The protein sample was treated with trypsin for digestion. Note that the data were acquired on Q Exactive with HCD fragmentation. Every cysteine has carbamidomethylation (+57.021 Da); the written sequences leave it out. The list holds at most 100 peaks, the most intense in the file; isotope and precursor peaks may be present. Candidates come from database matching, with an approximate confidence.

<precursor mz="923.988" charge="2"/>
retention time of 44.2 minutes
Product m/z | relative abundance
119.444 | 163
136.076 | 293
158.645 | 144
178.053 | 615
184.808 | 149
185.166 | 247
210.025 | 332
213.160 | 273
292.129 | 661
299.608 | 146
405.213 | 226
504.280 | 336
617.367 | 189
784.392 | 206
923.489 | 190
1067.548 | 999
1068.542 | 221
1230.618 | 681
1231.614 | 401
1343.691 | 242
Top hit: IVYQIYPSVSHLDQGK [90%]
Share of listed intensity explained: 71%
Bond coverage: 5 of 15
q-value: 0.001
Order not fixed by the main ion series: I1-V2, Y3-Q4, P7-V9, S10-K16
Peak assignments: 1067.548 (y10), 1230.618 (y11), 292.129 (int YQ), 1231.614 (y11 13C), 504.280 (b4), 136.076 (Imm-Y), 213.160 (b2), 185.166 (a2), 1343.691 (y12), 405.213 (int YQI), 784.392 (y7), 617.367 (b5)